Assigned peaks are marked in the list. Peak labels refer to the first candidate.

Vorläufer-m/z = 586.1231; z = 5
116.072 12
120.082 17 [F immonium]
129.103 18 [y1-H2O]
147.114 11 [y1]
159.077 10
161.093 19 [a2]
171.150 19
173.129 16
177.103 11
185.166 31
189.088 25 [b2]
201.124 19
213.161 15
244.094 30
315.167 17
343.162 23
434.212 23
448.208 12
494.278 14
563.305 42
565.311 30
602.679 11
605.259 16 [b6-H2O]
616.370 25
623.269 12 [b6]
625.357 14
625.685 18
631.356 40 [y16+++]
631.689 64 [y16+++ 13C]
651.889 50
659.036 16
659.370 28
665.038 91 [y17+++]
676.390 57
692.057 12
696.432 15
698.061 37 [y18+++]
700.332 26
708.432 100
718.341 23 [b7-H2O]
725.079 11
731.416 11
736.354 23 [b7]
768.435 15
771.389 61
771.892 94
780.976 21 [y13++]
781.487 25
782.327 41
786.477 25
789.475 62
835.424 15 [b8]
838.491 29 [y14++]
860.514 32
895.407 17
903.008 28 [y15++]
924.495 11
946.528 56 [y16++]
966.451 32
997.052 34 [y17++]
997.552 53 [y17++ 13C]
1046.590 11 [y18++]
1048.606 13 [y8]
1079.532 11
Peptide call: STGFETLVVTSEDGITKIMFNRPKKK
Certainty: 0.90
Alternatives: nothing close
Modifications: none
Formula: C130H216N34O40S
Calculated mass: 2925.5634 Da
Bonds covered: 11 of 25
From protein: Enoyl-CoA delta isomerase 2 (ECI2, O75521)
Protein positions: 136-161
Observed mass: 2925.579 Da
Order not shown by the fragments: S1-T2, G3-T6, G14-I18, M19-K25

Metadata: Sampled organism(s): Homo sapiens. Proteolytic enzyme: trypsin. Fragmentation: HCD.